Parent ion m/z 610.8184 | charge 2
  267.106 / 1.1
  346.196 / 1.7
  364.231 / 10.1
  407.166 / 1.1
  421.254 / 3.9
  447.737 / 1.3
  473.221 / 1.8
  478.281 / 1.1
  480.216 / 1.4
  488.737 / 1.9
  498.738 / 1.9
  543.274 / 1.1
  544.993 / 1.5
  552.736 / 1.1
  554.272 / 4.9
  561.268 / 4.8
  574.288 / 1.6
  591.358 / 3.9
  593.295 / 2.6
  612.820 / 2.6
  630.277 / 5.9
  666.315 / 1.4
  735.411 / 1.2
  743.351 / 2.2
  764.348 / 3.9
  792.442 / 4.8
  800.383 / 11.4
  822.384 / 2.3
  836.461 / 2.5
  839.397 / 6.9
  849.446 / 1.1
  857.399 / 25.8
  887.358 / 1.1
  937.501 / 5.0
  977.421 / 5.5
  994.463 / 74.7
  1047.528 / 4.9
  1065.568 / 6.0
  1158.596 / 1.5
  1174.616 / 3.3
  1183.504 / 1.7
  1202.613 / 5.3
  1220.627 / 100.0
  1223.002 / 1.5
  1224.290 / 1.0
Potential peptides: {"LIHGGLSGTTQH": "very strong, 99%"}
Mods: none
Molecular formula: C52H85N17O17
Calculated mass: 1219.6309 Da
Error: -7.1 ppm
Share of listed intensity explained: 82%
Cleavages seen: 10 of 11
Source protein: Plasma membrane ATPase (PDIGIT_LOCUS4221, A0A9W4U9B9)
Protein positions: 639-650
Organism: Periconia digitata
Termini: one end was not made by the enzyme
Order not fixed by the main ion series: S7-G8
Explained peaks: y2-NH3 at 267.11 | b3 at 364.23 | b4 at 421.25 | b5 at 478.28 | y10-H2O(2+) at 488.74 | y11(2+) at 554.27 | b6 at 591.36 | y6 at 630.28 | b8 at 735.41 | y7 at 743.35 | y8 at 800.38 | b9 at 836.46 | y9-H2O at 839.40 | y9 at 857.40 | b10 at 937.50 | y10-NH3 at 977.42 | y10 at 994.46 | b11 at 1065.57 | precursor at 1220.63

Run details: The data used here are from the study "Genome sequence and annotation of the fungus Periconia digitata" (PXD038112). This one is from Periconia digitata. Recorded for this sample: strain: Y3 (CNCM I-4278); material: mycelium. Peptides were produced with trypsin as the protease. Acquisition instrument: timsTOF Pro.